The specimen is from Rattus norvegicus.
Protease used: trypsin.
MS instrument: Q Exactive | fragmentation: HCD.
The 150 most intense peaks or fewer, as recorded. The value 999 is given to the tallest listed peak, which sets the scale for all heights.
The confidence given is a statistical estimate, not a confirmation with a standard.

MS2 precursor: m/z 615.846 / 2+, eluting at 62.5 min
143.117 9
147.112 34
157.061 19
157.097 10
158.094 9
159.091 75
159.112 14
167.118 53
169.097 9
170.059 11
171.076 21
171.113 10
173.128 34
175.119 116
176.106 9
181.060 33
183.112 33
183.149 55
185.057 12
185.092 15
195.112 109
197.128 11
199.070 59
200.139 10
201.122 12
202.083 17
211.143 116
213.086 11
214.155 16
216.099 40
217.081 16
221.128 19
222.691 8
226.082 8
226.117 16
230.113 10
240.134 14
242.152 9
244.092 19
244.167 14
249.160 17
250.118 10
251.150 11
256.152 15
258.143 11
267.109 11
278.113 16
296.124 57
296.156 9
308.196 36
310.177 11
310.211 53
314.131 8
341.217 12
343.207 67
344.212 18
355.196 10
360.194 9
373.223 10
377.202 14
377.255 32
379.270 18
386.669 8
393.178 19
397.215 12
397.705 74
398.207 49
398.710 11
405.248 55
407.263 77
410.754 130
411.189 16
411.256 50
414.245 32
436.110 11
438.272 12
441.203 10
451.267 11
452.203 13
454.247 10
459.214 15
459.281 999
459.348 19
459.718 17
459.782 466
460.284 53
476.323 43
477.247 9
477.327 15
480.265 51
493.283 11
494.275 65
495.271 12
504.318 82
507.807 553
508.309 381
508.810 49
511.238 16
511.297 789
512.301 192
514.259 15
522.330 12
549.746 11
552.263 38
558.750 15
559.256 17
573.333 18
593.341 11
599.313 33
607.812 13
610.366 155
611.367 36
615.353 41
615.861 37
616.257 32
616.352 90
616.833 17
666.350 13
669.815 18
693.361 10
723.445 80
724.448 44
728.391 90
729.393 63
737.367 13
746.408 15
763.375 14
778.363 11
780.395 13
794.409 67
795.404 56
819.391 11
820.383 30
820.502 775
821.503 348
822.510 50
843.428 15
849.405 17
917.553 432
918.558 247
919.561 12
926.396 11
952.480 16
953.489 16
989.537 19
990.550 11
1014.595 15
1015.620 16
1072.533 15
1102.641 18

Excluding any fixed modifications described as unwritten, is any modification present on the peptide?
No modification to report.

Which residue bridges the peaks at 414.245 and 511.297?
The gap amounts to 97.052; the matching residue is proline (P) at residue mass 97.053.

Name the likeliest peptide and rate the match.
ESPPPLVPPAAR
Match confidence: 99%

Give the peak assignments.
157.097 (internal SP-CO), 158.094 (y1-NH3), 167.118 (internal PP-CO), 169.097 (internal PA), 175.119 (y1), 183.149 (internal PL-CO), 185.092 (internal SP), 195.112 (internal PP), 197.128 (internal VP), 199.070 (b2-H2O), 211.143 (internal PL), 217.081 (b2), 240.134 (internal PAA), 296.124 (b3-H2O), 308.196 (internal PPL), 310.211 (internal PLV), 314.131 (b3), 393.178 (b4-H2O), 397.215 (y4-NH3), 405.248 (internal PPPL), 407.263 (internal PPLV), 410.754 (y8 2+), 411.189 (b4), 411.256 (y8 2+ isotope), 414.245 (y4), 459.281 (y9 2+), 459.782 (y9 2+ isotope), 460.284 (y9 2+ 2nd isotope), 494.275 (y5-NH3), 504.318 (internal PPPLV), 507.807 (y10 2+), 508.309 (y10 2+ isotope), 508.810 (y10 2+ 2nd isotope), 511.297 (y5), 512.301 (y5 isotope), 593.341 (y6-NH3), 610.366 (y6), 611.367 (y6 isotope), 723.445 (y7), 724.448 (y7 isotope), 820.502 (y8), 821.503 (y8 isotope), 822.510 (y8 2nd isotope), 917.553 (y9), 918.558 (y9 isotope), 919.561 (y9 2nd isotope)